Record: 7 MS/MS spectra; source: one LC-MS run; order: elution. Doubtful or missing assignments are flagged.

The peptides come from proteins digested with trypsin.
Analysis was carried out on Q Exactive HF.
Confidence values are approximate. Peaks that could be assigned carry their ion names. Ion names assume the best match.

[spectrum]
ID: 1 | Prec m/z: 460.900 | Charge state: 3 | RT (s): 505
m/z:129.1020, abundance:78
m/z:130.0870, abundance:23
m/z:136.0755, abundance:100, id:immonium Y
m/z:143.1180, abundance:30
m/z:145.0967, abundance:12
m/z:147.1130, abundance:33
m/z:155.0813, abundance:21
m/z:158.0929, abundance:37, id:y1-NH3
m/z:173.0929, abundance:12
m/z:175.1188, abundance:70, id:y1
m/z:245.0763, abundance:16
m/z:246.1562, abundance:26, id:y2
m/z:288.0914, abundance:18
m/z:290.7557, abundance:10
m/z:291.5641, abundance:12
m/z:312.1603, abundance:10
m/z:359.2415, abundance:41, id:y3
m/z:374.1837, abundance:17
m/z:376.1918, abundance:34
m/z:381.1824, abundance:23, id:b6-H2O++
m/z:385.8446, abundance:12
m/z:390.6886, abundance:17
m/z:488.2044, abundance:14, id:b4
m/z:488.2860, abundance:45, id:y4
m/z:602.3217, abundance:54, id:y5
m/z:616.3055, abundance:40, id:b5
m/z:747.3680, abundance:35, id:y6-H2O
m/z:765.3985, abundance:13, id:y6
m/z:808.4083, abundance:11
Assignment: SDREKYNELAR
ID confidence: 99%
Not ruled out: none
Molecular formula: C57H93N19O21; Measured neutral mass: 1379.678 Da; Stretches of unproven order: S1-E4

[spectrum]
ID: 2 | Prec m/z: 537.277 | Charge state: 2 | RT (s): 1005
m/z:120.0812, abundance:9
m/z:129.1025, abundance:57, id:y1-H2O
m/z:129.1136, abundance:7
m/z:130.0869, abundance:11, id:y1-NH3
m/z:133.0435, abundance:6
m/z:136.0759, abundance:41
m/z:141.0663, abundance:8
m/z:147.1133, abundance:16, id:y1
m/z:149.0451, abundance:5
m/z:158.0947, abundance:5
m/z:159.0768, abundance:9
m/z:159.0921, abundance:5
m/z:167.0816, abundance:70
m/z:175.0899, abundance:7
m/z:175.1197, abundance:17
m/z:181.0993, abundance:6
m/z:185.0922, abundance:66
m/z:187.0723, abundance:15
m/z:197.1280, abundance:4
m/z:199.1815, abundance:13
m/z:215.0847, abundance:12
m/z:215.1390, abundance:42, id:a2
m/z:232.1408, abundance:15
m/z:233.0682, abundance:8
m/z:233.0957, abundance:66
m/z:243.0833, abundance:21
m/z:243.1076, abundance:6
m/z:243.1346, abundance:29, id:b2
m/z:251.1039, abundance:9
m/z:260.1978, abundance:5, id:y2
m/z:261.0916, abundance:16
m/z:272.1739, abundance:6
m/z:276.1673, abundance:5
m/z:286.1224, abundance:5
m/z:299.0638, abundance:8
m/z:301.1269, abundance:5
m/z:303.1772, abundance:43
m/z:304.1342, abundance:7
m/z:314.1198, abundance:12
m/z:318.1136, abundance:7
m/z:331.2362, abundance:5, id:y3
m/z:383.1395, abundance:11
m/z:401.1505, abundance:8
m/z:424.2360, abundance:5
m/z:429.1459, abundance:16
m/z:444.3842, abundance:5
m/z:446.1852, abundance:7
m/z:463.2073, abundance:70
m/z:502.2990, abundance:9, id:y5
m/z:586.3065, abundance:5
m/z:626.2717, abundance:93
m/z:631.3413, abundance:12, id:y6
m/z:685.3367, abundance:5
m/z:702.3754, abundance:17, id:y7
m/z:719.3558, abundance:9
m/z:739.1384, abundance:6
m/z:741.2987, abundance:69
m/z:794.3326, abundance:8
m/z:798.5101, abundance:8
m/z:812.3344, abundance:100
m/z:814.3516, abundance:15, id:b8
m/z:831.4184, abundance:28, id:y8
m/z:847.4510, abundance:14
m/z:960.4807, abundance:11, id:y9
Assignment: LEEAEGNALK
ID confidence: 98%
Not ruled out: none
Molecular formula: C45H76N12O18; Measured neutral mass: 1072.539 Da; Stretches of unproven order: G6-N7
Looks chimeric with: EMADYC[Carbamidomethyl]AGR, charge 2, m/z 536.71; its peaks: 175.1197 (y1) | 232.1408 (y2) | 261.0916 (b2) | 303.1772 (y3) | 463.2073 (y4) | 626.2717 (y5) | 741.2987 (y6) | 812.3344 (y7)

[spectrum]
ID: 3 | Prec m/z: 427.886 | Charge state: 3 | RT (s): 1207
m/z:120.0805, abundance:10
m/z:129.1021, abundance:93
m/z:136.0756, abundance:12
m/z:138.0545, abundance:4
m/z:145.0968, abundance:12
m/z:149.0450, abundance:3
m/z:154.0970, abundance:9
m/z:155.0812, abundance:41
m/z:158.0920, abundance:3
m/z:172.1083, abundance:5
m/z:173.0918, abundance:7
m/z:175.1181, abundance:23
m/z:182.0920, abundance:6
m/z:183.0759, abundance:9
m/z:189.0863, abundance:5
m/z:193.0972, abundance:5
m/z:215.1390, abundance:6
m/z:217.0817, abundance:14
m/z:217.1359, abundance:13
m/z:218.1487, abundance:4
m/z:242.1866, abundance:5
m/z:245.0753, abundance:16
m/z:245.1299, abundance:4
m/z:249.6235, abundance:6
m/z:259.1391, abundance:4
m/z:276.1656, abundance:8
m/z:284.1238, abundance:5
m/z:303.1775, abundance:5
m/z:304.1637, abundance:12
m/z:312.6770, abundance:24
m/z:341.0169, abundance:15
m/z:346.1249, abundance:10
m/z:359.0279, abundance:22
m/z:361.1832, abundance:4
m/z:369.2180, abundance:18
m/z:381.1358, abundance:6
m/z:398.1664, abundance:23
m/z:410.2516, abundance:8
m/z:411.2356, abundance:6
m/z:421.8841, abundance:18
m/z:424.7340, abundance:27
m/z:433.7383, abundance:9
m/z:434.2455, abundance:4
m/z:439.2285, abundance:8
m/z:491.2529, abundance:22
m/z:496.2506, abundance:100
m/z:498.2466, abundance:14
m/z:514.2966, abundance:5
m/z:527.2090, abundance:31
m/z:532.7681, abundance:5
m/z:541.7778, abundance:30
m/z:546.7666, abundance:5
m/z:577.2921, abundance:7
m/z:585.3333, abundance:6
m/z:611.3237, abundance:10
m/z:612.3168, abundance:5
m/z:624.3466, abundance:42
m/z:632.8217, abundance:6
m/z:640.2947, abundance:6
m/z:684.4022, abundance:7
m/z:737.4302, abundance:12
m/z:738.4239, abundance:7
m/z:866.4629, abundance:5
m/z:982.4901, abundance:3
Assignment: no reliable match
Measured neutral mass: 1280.636 Da

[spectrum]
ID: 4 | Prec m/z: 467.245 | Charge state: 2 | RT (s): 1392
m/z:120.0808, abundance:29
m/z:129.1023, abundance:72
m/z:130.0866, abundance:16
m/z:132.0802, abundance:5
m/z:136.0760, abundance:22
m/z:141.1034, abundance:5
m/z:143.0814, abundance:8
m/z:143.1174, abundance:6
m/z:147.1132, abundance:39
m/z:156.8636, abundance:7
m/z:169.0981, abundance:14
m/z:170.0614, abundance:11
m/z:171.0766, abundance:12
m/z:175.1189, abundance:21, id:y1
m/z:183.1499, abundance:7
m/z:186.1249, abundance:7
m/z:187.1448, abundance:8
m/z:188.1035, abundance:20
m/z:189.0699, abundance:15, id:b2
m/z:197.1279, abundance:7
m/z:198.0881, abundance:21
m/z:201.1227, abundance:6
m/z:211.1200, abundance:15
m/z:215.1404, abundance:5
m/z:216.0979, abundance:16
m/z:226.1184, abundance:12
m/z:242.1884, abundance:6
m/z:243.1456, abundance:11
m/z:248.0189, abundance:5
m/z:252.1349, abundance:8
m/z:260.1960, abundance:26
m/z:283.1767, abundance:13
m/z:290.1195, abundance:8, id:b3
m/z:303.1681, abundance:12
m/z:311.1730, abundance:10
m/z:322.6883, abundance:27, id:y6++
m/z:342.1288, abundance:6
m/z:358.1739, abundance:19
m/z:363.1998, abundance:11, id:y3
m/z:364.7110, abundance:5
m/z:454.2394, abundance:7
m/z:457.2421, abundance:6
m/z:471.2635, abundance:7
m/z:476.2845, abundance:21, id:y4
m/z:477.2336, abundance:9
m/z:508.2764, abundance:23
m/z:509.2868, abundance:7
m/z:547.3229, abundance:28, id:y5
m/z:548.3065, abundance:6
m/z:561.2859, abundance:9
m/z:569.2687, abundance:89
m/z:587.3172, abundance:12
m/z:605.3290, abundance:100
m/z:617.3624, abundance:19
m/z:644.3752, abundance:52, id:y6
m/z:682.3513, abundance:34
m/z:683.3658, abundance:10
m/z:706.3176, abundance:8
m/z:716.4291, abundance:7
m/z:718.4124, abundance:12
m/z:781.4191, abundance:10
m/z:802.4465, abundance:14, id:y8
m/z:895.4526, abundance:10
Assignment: MGTPALTSR
ID confidence: 98%
Not ruled out: none
Molecular formula: C38H68N12O13S; Measured neutral mass: 932.475 Da; Stretches of unproven order: T7-S8
Looks chimeric with: ARPEDIVNKDLK, charge 3, m/z 466.60; its peaks: 147.1132 (y1) | 260.1960 (y2) | 454.2394 (b4) | 569.2687 (b5) | 617.3624 (y5) | 682.3513 (b6) | 716.4291 (y6) | 781.4191 (b7)

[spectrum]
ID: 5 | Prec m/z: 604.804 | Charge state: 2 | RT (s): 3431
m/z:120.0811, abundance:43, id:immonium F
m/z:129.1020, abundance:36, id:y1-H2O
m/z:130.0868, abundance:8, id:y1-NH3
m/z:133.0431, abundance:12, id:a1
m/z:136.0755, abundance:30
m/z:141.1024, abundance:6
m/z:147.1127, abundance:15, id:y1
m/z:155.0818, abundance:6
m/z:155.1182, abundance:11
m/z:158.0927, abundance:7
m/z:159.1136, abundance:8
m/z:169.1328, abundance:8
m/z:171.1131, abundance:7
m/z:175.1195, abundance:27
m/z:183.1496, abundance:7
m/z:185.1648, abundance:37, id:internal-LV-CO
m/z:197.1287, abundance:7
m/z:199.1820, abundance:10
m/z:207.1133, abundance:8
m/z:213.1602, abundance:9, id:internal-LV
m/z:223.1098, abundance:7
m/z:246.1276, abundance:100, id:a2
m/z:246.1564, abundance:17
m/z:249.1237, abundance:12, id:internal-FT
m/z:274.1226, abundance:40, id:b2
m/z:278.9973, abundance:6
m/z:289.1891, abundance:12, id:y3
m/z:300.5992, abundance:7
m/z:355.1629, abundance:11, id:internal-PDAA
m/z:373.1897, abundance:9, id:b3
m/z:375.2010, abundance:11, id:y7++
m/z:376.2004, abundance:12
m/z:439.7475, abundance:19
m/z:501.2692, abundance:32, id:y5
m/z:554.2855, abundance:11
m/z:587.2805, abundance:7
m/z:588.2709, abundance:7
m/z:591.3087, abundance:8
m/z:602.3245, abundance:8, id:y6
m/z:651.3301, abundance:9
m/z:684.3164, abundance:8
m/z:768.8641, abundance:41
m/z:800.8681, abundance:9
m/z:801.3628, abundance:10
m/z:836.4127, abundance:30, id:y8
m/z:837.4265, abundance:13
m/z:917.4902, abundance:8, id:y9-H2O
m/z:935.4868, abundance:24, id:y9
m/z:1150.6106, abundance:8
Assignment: C[Carbamidomethyl]LVSFTPDAAK
ID confidence: 95%
Not ruled out: none
Molecular formula: C53H85N13O17S; Measured neutral mass: 1207.593 Da; Stretches of unproven order: C1-L2, P7-D8

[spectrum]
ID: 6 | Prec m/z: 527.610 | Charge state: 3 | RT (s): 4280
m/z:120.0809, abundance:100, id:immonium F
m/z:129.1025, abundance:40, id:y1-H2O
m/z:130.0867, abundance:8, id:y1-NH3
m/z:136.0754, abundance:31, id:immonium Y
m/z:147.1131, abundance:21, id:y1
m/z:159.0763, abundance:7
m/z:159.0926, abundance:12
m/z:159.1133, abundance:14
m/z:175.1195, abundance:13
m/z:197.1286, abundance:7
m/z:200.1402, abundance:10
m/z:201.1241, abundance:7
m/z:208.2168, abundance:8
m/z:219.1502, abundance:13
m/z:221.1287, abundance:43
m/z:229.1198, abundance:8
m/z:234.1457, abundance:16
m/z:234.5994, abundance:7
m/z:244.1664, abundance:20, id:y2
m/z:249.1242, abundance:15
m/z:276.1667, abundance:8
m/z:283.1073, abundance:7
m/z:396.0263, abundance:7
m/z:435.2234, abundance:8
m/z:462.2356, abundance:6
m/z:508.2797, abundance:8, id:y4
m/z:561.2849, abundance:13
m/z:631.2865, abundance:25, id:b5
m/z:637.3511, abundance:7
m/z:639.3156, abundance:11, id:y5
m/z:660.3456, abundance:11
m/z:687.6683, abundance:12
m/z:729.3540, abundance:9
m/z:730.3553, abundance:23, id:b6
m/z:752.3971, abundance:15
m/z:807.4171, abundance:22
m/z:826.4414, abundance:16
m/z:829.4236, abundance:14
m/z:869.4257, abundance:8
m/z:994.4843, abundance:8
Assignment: FRPDDVLVMTYPK
ID confidence: 80%
Not ruled out: FRPDDVVLMTYPK, probability 15%
The order of two neighbouring residues is in doubt.
Measured neutral mass: 1579.808 Da

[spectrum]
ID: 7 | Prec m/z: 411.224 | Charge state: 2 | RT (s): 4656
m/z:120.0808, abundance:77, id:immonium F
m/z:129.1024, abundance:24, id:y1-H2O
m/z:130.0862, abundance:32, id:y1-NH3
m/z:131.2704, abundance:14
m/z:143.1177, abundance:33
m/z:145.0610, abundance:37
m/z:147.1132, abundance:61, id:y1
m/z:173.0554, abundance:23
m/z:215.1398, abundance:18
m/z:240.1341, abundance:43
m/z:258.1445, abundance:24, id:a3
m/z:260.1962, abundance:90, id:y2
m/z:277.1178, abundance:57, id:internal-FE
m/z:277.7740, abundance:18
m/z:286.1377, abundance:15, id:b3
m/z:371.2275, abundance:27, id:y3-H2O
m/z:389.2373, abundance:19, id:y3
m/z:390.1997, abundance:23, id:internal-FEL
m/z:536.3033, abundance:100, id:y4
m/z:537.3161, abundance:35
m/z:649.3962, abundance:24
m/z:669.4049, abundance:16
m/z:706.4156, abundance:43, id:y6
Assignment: DLGFELK
ID confidence: 75%
Not ruled out: DGLFELK, probability 10%
The order of two neighbouring residues is in doubt.
Measured neutral mass: 820.433 Da